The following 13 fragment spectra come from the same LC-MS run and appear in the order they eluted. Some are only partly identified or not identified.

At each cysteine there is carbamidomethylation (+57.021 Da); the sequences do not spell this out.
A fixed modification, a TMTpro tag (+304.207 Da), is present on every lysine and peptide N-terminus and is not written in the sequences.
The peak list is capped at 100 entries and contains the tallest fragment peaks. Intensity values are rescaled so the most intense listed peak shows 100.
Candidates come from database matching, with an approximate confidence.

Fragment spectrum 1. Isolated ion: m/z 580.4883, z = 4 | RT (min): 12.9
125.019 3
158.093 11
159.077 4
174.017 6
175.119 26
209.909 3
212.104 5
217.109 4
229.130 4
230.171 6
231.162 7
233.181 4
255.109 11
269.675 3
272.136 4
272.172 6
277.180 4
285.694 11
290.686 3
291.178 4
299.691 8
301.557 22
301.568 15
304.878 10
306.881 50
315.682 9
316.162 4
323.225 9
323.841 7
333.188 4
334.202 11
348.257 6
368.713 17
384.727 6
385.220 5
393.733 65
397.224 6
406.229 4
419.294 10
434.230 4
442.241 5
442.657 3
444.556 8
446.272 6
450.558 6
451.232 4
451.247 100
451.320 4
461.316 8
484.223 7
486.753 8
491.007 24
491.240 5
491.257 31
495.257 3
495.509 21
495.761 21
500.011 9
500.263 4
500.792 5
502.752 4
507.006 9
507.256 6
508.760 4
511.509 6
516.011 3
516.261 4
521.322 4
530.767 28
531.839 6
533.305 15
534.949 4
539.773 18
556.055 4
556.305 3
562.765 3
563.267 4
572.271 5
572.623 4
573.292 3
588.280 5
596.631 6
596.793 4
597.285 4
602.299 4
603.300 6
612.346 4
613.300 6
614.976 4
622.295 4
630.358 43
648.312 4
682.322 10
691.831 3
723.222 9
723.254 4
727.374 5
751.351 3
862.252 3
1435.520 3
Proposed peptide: RHS(+79.97)S(+79.97)GS(+79.97)M(+15.99)DDRPSISAR
Conf.: confident, 98%
Protein: Small G protein signaling modulator 1 (Sgsm1, Q8BPQ7)
Fragment annotation:
y1-NH3	158.093
y1	175.119
y2-NH3	229.130
b1 2+	231.162
b2-H2O 2+	290.686
b2-NH3 2+	291.178
b2 2+	299.691
y6 2+	315.682
y3-NH3	316.162
y3	333.188
b3-H3PO4 2+	334.202
y7-H2O 2+	384.727
y7-NH3 2+	385.220
y7 2+	393.733
y8-H2O 2+	442.241
y4	446.272
y8 2+	451.247
b1	461.316
y9 2+	508.760
y5	533.305
y6-H2O	612.346
y6	630.358

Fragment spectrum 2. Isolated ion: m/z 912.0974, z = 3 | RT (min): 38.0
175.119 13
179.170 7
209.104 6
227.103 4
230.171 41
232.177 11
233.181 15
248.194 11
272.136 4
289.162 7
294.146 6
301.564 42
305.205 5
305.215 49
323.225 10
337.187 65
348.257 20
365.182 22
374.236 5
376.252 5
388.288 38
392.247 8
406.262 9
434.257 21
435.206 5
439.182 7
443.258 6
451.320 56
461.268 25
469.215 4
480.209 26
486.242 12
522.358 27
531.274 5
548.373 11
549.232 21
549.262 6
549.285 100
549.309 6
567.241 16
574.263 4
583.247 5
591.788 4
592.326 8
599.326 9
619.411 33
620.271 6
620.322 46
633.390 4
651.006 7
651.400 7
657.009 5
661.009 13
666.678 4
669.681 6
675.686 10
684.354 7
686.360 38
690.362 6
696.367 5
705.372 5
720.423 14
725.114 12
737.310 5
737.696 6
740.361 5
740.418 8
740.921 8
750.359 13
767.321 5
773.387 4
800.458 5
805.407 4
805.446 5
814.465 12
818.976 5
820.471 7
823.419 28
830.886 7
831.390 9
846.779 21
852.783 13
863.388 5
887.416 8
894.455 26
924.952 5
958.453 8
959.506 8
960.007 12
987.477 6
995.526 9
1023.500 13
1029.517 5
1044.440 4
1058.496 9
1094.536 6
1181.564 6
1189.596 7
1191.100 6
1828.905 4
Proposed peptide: EDAPPEDKES(+79.97)ES(+79.97)EAK picked at isotope +1
Conf.: confident, 99%
Protein: Phosphatidate cytidylyltransferase 2 (Cds2, Q99L43)
Fragment annotation:
tag ion	305.215
a1	406.262
b1	434.257
int. PPED	439.182
y1	451.320
y2	522.358
b2-H2O	531.274
b2	549.285
a3	592.326
b3	620.322
y3-H2O	633.390
y3	651.400
y4-H3PO4	720.423
b11 2+	958.453
b7	1058.496

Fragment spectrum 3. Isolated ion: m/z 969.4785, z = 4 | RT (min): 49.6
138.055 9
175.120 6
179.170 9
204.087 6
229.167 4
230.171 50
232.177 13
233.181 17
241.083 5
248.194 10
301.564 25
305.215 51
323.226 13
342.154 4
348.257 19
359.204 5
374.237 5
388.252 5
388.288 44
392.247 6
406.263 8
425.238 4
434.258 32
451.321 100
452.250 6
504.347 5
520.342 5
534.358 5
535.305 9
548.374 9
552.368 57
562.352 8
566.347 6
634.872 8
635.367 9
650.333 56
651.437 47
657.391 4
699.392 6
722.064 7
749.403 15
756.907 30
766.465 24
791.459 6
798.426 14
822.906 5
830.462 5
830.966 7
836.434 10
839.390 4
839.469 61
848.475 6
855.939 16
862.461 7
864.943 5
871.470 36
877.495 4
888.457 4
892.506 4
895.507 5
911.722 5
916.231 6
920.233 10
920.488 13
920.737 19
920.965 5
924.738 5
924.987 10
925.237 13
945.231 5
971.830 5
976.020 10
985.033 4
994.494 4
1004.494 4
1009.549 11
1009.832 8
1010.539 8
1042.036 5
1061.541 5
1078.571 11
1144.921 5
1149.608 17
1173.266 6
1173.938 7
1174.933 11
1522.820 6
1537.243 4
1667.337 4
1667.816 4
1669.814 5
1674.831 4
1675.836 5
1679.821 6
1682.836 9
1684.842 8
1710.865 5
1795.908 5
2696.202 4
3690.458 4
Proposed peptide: ETNVS(+79.97)KEDTDQEEKAS(+79.97)NEDVTK picked at isotope +2
Conf.: possible, 50%
Also possible: ETNVSKEDT(+79.97)DQEEKAS(+79.97)NEDVTK picked at isotope +2 - unlikely, 25%; ETN(+0.98)VS(+79.97)KEDT(+79.97)DQEEKASNEDVTK picked at isotope +1 - unlikely, 20%
Protein: PC4 and SFRS1-interacting protein (Psip1, Q99JF8)
Fragment annotation (top candidate):
tag ion	305.215
a1	406.263
b1	434.258
y1	451.321
y2-H2O	534.358
b2	535.305
y2	552.368
y3	651.437
y4	766.465
y9-H3PO4 2+	791.459
y5-H2O	877.495
y5	895.507
y6	1009.549
y13-H3PO4 2+	1042.036
y7-H3PO4	1078.571
y8-H3PO4	1149.608
b9-H2O	1674.831
b9-H2O M+1	1675.836

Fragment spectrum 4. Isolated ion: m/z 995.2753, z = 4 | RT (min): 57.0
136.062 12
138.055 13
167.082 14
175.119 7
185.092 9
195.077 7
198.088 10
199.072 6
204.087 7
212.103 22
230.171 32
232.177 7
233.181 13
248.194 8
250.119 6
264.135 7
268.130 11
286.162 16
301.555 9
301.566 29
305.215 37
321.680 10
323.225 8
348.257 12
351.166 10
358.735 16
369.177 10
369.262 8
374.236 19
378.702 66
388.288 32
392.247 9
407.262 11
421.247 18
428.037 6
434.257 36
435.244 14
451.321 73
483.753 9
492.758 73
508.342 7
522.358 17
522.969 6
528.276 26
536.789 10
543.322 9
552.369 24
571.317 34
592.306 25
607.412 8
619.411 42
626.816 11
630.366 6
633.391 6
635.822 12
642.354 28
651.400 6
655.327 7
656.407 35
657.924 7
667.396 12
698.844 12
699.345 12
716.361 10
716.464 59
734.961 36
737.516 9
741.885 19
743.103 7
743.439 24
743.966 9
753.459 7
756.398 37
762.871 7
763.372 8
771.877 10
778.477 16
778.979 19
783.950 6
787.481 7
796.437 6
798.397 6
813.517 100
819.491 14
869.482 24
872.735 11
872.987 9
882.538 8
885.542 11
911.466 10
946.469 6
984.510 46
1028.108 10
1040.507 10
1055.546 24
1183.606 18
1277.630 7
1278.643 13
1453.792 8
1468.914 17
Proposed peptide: EHANIDAQSGSQAPNPSTTISPGKS(+79.97)PPPAK picked at isotope +1
Conf.: confident, 99%
Protein: NAD-dependent protein deacetylase sirtuin-2 (Sirt2, Q8VDQ8)
Fragment annotation:
int. PS-H2O	167.082
int. PS	185.092
int. PN	212.103
b2 2+	286.162
tag ion	305.215
b3 2+	321.680
y4 2+	358.735
b4 2+	378.702
y5 2+	407.262
b1	434.257
b5 2+	435.244
y1	451.321
b6-H2O 2+	483.753
b6 2+	492.758
y2	522.358
y9 3+	522.969
b7 2+	528.276
a2	543.322
b2	571.317
b8 2+	592.306
y3	619.411
b9-H2O 2+	626.816
b9 2+	635.822
b3	642.354
b10-H2O 2+	655.327
y7-H3PO4 2+	657.924
b11-H2O 2+	698.844
b11-H2O 2+ M+1	699.345
y4	716.464
y9-H3PO4 2+	734.961
b4	756.398
b12-H2O 2+	762.871
b12-NH3 2+	763.372
b12 2+	771.877
y10-H3PO4 2+	778.477
y10-H3PO4 2+ M+1	778.979
y9 2+	783.950
b13-H2O 2+	798.397
y5	813.517
b5	869.482
y6-H3PO4	882.538
y12-H3PO4 2+	885.542
b6	984.510
y15-H3PO4 2+	1028.108
b7	1055.546
b8	1183.606
y9-H3PO4	1468.914

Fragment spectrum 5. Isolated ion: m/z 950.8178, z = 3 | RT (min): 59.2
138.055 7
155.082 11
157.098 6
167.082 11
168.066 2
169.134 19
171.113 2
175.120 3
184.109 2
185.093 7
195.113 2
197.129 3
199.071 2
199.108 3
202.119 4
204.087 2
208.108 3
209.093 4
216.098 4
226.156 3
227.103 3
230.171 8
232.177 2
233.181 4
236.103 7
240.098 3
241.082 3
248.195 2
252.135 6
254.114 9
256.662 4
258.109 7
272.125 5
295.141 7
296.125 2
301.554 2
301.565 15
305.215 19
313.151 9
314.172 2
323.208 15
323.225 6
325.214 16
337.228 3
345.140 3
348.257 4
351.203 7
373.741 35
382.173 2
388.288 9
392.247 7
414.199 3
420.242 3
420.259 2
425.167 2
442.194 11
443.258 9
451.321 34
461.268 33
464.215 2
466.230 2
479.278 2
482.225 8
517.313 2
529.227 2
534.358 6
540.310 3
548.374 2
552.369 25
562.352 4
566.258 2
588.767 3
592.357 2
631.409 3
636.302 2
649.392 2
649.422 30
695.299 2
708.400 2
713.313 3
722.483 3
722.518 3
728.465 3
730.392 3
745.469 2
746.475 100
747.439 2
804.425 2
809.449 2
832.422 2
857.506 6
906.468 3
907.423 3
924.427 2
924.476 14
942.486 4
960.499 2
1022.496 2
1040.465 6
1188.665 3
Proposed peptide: SSPPATDPGPVPSS(+79.97)PSQEPPTK picked at isotope +2
Conf.: possible, 40%
Also possible: SS(+79.97)PPATDPGPVPSSPSQEPPTK picked at isotope +2 - unlikely, 15%; SSPPAT(+79.97)DPGPVPSSPSQEPPTK picked at isotope +2 - unlikely, 15%; SSPPATDPGPVPSSPS(+79.97)QEPPTK picked at isotope +2 - unlikely, 10%
Too few site-determining ions to place the modification firmly.
Fragment annotation (top candidate):
int. PG	155.082
int. SP-CO	157.098
int. SP-H2O	167.082
int. PV-CO	169.134
int. PT-CO	171.113
int. SP	185.093
int. PP	195.113
int. PV	197.129
int. PT	199.108
int. EP-H2O	209.093
int. SQ	216.098
int. EP	227.103
int. QE-H2O	240.098
int. PGP	252.135
int. QE	258.109
int. PSQ-H2O	295.141
tag ion	305.215
int. PSQ	313.151
y3 2+	325.214
int. SQE	345.140
int. PGPV	351.203
y4 2+	373.741
b1	392.247
int. PSQE	442.194
y1	451.321
b2-H2O	461.268
b2	479.278
int. PPATD	482.225
y2-H2O	534.358
y2	552.369
y3-H2O	631.409
int. PSQEPP	636.302
y3	649.422
y4-H2O	728.465
y4	746.475
y5-H2O	857.506
b7-H2O	942.486
b7	960.499

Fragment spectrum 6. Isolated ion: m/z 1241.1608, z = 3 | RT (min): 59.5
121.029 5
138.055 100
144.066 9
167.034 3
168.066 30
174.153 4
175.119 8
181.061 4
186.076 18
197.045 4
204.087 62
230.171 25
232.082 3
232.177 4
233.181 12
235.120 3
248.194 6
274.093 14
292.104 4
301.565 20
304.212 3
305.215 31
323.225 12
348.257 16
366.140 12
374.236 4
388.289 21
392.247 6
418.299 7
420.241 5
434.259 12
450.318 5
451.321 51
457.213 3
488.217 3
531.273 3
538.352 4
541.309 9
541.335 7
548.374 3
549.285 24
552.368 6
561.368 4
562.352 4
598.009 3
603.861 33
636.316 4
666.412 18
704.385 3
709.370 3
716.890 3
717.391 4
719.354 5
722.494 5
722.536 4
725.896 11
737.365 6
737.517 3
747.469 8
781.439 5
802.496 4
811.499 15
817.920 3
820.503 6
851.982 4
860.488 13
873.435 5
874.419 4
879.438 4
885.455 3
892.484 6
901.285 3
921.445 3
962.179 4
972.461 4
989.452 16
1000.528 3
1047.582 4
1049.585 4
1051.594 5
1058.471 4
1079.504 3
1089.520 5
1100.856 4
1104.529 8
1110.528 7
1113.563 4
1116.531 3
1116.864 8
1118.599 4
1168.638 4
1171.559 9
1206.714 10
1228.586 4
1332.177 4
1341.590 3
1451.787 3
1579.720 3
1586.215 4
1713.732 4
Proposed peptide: EDSTHDS(+79.97)LS(+79.97)QES(+79.97)ES(+79.97)DEDGIRVDSQK
Conf.: probable, 90%
Protein: RNA polymerase II-associated protein 3 (Rpap3, Q9D706)
Fragment annotation:
tag ion	305.215
b1	434.259
y1	451.321
b2-H2O	531.273
b2	549.285
y2-H2O	561.368
y2-NH3	562.352
y8 2+	603.861
b3	636.316
y3	666.412
a4	709.370
y10-H2O 2+	716.890
y10-H2O 2+ M+1	717.391
b4-H2O	719.354
y10 2+	725.896
b4	737.365
y4	781.439
y12-H3PO4 2+	817.920
b5	874.419
b6	989.452
b7-H3PO4	1058.471
b8-H3PO4	1171.559
y8	1206.714

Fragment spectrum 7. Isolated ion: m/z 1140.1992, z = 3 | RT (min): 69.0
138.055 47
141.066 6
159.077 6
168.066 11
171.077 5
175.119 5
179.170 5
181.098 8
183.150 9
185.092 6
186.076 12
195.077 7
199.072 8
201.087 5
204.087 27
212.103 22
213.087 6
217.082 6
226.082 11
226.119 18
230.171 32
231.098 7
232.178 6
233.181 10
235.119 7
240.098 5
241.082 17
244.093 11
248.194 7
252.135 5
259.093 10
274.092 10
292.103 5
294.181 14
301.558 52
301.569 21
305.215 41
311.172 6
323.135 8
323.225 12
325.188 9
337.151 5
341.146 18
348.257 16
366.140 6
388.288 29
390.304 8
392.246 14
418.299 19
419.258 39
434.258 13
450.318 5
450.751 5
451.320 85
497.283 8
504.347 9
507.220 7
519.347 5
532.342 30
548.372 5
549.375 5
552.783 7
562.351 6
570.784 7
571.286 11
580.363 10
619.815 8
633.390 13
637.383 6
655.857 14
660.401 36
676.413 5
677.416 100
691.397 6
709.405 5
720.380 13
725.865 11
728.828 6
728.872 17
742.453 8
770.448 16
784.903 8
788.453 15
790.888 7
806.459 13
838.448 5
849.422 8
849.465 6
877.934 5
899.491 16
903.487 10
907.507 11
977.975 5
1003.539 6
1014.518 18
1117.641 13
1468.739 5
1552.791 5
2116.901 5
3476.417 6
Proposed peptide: ITNHEDGS(+79.97)PVNEPNETT(+79.97)PLTEPEK picked at isotope +2
Conf.: likely, 75%
Also possible: ITNHEDGS(+79.97)PVNEPNET(+79.97)TPLTEPEK picked at isotope +2 - unlikely, 20%
Too few site-determining ions to place the modification firmly.
Protein: Neural cell adhesion molecule 2 (Ncam2, O35136)
Fragment annotation (top candidate):
tag ion	305.215
int. PVN	311.172
int. NEP-H2O	323.135
int. NEP	341.146
a1	390.304
b1	418.299
y1	451.320
b2	519.347
y2-H2O	562.351
b8-H3PO4 2+	570.784
b8-H3PO4 2+ M+1	571.286
y2	580.363
b3	633.390
y3	677.416
b11-H3PO4 2+	725.865
a4	742.453
b4	770.448
y4-H2O	788.453
y4	806.459
b5	899.491
y5	907.507
b6	1014.518
y7	1117.641

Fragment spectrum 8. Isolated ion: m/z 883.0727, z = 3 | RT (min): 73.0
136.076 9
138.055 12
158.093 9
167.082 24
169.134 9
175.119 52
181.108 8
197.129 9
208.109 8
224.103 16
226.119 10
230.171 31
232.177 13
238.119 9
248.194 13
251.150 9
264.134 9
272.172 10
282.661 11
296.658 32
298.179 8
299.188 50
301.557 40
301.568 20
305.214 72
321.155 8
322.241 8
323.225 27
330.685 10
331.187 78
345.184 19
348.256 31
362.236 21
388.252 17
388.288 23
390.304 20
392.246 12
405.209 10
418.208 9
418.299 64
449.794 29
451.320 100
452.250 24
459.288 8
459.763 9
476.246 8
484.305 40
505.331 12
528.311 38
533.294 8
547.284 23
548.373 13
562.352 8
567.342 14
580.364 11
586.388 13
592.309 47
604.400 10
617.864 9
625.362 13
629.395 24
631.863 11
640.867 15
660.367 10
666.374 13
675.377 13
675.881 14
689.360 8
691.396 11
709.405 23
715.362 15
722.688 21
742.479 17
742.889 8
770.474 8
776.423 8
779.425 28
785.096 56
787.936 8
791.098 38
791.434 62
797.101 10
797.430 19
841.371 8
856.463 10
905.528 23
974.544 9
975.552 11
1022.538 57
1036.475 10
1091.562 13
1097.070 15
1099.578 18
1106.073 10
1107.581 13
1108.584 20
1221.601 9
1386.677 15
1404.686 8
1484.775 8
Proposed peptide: GPLGLRS(+79.97)PS(+79.97)ES(+79.97)PQHIAATER
Conf.: confident, 99%
Protein: Zinc finger FYVE domain-containing protein 26 (Zfyve26, Q5DU37)
Fragment annotation:
y1-NH3	158.093
y1	175.119
tag ion	305.214
y6 2+	330.685
b1	362.236
y3	405.209
b6 2+	449.794
b2	459.288
y4	476.246
b7-H3PO4 2+	484.305
b7 2+	533.294
y5	547.284
b4	629.395
y6	660.367
b5	742.479
y7	797.430
y9	1022.538
y10-H3PO4	1091.562

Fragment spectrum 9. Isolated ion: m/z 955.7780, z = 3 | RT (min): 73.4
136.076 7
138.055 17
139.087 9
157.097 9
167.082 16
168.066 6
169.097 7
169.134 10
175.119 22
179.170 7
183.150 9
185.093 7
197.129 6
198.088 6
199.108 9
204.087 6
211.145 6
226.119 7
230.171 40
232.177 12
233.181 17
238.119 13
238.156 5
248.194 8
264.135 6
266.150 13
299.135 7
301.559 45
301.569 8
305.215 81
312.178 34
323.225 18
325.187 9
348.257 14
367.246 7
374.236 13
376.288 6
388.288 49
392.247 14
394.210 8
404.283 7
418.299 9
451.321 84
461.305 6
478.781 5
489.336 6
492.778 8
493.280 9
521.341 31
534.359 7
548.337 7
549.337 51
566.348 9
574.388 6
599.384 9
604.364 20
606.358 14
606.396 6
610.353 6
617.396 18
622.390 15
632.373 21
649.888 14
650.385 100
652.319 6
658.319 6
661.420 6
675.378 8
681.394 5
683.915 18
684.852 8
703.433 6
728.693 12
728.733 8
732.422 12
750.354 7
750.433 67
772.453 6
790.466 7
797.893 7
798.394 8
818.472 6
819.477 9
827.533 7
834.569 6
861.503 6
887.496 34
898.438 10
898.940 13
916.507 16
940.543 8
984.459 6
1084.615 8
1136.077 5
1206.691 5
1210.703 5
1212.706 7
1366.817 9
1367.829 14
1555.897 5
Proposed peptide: VGLSPDS(+79.97)PAGDRNSVGS(+79.97)EGSVGSIR picked at isotope +1
Conf.: unlikely, 10%
Also possible: VGLSPDS(+79.97)PAGDRNS(+79.97)VGSEGSVGSIR picked at isotope +1 - unlikely, 10%; VGLS(+79.97)PDS(+79.97)PAGDRNSVGSEGSVGSIR picked at isotope +1 - unlikely, 5%
Too few site-determining ions to place the modification firmly.
Fragment annotation (top candidate):
y1	175.119
tag ion	305.215
a1	376.288
b1	404.283
b2	461.305
b3	574.388
b4	661.420
y7	675.378

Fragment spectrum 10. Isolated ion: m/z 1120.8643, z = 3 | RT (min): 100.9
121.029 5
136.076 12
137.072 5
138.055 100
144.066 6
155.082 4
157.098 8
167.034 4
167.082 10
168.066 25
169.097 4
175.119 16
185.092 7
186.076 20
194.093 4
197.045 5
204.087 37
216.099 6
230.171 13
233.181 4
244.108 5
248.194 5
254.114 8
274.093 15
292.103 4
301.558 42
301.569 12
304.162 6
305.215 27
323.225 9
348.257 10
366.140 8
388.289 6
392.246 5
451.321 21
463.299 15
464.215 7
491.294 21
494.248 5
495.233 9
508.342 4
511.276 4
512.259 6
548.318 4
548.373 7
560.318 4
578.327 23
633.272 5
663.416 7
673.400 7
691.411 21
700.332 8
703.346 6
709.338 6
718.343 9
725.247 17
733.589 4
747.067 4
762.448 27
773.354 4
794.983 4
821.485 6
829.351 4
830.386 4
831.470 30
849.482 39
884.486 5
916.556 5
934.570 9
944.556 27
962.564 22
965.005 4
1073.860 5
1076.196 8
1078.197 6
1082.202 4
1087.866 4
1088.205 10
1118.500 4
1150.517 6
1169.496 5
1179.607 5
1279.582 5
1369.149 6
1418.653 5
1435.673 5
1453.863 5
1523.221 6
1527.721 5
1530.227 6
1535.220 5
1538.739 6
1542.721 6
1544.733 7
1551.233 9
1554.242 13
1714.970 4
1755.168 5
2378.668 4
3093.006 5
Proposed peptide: WSLASLPSSGYGTNTPSSTVSSSSS(+79.97)SRER picked at isotope +1
Conf.: unlikely, 20%
Also possible: WSLASLPSSGYGTNTPSSTVSSSS(+79.97)SSRER picked at isotope +1 - unlikely, 20%; WSLASLPSSGYGTNTPSSTVSSSSSS(+79.97)RER picked at isotope +1 - unlikely, 20%; WSLASLPSSGYGTNTPSSTVSSS(+79.97)SSSRER picked at isotope +1 - unlikely, 5%
Too few site-determining ions to place the modification firmly.
Fragment annotation (top candidate):
immonium Y	136.076
y1	175.119
y2	304.162
tag ion	305.215
a1	463.299
b1	491.294
b2-H2O	560.318
b2	578.327
a3	663.416
b3-H2O	673.400
b3	691.411
y6-H3PO4	703.346
y14-H3PO4 2+	718.343
b4	762.448
a5	821.485
b5-H2O	831.470
b5	849.482
a6	934.570
b6-H2O	944.556
b6	962.564
parent-H3PO4 3+	1087.866
parent-H3PO4 3+ M+1	1088.205
y23-H3PO4 2+	1150.517
y14-H3PO4	1435.673

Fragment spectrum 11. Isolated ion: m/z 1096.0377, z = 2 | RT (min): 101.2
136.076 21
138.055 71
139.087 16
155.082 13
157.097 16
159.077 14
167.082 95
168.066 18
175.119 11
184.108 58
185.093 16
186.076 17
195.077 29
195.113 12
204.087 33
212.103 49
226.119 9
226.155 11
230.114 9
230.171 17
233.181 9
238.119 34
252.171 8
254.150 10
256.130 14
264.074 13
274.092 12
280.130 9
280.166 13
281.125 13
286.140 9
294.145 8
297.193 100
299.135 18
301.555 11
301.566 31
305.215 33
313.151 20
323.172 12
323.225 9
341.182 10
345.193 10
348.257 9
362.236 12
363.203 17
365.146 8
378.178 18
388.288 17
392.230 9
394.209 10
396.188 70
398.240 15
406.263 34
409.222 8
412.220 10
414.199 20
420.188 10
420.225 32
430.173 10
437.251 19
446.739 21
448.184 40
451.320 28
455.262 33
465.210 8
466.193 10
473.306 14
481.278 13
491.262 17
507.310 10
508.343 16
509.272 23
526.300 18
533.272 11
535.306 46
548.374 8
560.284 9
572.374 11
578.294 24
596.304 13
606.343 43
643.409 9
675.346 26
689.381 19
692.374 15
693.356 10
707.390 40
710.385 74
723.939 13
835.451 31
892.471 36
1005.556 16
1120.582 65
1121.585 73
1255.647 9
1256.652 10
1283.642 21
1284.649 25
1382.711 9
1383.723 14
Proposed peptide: TEATQGLDYVPS(+79.97)AGTISP
Conf.: possible, 55%
Also possible: TEATQGLDYVPSAGTIS(+79.97)P - unlikely, 20%; TEATQGLDYVPSAGT(+79.97)ISP - unlikely, 15%
Too few site-determining ions to place the modification firmly.
Protein: Microtubule-associated protein 1A (Map1a, Q9QYR6)
Fragment annotation (top candidate):
immonium Y	136.076
y2-H2O	185.093
tag ion	305.215
b1	406.263
a2	507.310
b2	535.306
b3	606.343
b4-H2O	689.381
b4	707.390
b5	835.451
b6	892.471
b7	1005.556
b8	1120.582
b8 M+1	1121.585
a9	1255.647
a9 M+1	1256.652
b9	1283.642
b9 M+1	1284.649
b10	1382.711
b10 M+1	1383.723

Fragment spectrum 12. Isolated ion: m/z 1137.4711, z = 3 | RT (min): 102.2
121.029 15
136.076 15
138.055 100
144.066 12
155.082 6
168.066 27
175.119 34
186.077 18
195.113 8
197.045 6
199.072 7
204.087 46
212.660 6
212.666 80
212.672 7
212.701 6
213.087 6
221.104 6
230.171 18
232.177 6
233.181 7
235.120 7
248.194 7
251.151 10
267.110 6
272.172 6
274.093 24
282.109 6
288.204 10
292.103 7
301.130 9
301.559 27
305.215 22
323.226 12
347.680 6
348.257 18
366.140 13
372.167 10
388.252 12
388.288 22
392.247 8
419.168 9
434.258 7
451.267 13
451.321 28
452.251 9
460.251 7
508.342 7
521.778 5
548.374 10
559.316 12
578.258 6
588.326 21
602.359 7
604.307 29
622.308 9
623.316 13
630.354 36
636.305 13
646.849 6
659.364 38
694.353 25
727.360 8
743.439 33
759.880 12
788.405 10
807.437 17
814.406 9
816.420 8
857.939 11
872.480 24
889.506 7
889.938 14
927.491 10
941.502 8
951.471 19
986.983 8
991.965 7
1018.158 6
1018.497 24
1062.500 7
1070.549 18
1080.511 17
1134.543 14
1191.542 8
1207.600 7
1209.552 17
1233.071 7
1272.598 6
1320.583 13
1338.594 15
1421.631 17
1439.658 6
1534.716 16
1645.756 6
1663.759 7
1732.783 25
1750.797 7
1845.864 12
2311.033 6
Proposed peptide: M(+15.99)GNAIES(+79.97)EHLS(+79.97)ELT(+79.97)EEEYEAHYIR
Conf.: probable, 90%
Protein: Sodium/hydrogen exchanger 8 (Slc9a8, Q8R4D1)
Fragment annotation:
immonium Y	136.076
y1	175.119
y2	288.204
tag ion	305.215
int. AHY	372.167
y3	451.267
b1	452.251
b3-CH4SO	559.316
y4	588.326
b3	623.316
b4-CH4SO	630.354
b9-H3PO4 2+	636.305
y5	659.364
b4	694.353
b5-CH4SO	743.439
y6	788.405
b5	807.437
b6-CH4SO	872.480
y7	951.471
y8-H2O	1062.500
y8	1080.511
b8-H3PO4	1134.543
y9-H2O	1191.542
y9	1209.552
y10-H2O	1320.583
y10	1338.594
y11-H3PO4	1421.631
y12-H3PO4	1534.716
y13-H3PO4	1663.759

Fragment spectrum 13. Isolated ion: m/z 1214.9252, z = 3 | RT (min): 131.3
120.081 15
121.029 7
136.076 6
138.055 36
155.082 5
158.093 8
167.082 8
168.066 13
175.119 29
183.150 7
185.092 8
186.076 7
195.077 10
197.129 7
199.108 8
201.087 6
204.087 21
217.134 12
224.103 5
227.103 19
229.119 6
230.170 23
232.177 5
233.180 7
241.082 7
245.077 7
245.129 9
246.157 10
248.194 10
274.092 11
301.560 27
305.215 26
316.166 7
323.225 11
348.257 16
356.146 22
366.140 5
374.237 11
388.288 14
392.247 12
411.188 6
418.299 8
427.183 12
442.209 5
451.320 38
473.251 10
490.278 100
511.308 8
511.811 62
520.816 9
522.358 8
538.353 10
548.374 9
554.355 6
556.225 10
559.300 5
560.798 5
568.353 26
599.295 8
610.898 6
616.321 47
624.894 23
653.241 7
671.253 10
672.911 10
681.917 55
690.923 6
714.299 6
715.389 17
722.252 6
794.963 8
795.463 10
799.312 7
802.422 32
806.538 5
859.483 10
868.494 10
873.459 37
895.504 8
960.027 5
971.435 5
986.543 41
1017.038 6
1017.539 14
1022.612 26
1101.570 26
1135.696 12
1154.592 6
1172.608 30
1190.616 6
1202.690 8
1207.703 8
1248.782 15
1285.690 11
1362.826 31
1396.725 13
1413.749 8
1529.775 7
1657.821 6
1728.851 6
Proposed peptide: S(+79.97)KTDLLNPEEAEDQLADIASVGS(+79.97)PFAR picked at isotope +1
Conf.: possible, 60%
Also possible: SKT(+79.97)DLLNPEEAEDQLADIASVGS(+79.97)PFAR picked at isotope +1 - possible, 40%
Too few site-determining ions to place the modification firmly.
Protein: Voltage-dependent P/Q-type calcium channel subunit alpha-1A (Cacna1a, P97445)
Fragment annotation (top candidate):
immonium F	120.081
y1-NH3	158.093
y1	175.119
int. PE-CO	199.108
int. EA	201.087
int. PF-CO	217.134
int. PE	227.103
int. DL	229.119
int. ED	245.077
int. PF	245.129
y2	246.157
tag ion	305.215
int. PFA	316.166
int. PEE	356.146
int. PEEA	427.183
y4-NH3	473.251
y4	490.278
b4-H3PO4 2+	511.811
int. PEEAE	556.225
y5-H3PO4	559.300
b4 2+	560.798
b5-H3PO4 2+	568.353
y6-H3PO4	616.321
b6-H3PO4 2+	624.894
int. PEEAED	671.253
b7-H3PO4 2+	681.917
y6	714.299
y7-H3PO4	715.389
b9-H3PO4 2+	794.963
b9-H3PO4 2+ M+1	795.463
y8-H3PO4	802.422
b2-H3PO4	806.538
b10-H3PO4 2+	859.483
y9-H3PO4	873.459
y9	971.435
y10-H3PO4	986.543
b13-H3PO4 2+	1017.038
b13-H3PO4 2+ M+1	1017.539
b4-H3PO4	1022.612
y11-H3PO4	1101.570
b5-H3PO4	1135.696
y12-H3PO4	1172.608
b6-H3PO4	1248.782
y13-H3PO4	1285.690
b7-H3PO4	1362.826
y14-H3PO4	1413.749
y16-H3PO4	1657.821
y17-H3PO4	1728.851

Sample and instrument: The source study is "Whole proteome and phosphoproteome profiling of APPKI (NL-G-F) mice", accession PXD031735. Taxon: Mus musculus. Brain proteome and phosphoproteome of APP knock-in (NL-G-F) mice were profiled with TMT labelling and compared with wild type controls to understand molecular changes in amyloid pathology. Proteins were cut into peptides with trypsin. Instrument: Q Exactive HF, HCD.